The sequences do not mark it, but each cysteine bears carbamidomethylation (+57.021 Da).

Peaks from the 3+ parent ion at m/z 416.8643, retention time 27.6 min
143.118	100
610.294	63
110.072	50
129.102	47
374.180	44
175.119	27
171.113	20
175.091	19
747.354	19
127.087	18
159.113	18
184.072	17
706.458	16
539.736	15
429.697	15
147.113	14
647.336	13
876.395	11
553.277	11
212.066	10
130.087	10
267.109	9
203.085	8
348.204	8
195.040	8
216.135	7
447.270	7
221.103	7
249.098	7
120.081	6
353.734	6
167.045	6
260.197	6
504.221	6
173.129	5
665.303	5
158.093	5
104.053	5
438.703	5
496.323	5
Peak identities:
104.053,M immonium
110.072,H immonium
143.118,a2
158.093,y1-NH3
171.113,b2
175.091,int(AM-CO)
175.119,y1
203.085,int(AM)
249.098,int(EH-H2O)
267.109,int(EH)
374.180,y7^2+
429.697,y8-H2O^2+
438.703,y8^2+
504.221,y9^2+
539.736,y10^2+
553.277,y5
610.294,y6
747.354,y7
876.395,y8
Likeliest peptide: GLAMEHGGSYAR - almost certain, 99%
PTMs: none
Bond coverage: 7 of 11
Protein's organism: Homo sapiens
Stretches of unproven order: G1-L2, G8-A11

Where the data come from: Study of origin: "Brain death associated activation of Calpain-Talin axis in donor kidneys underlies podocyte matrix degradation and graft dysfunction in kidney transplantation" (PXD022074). The origin of the sample is Homo sapiens. Sample conditions: run type: fraction series; material: kidney cortex biopsy, pooled; fraction: gel slice 12. The digest was prepared with trypsin. For these measurements the instrument was Q Exactive HF.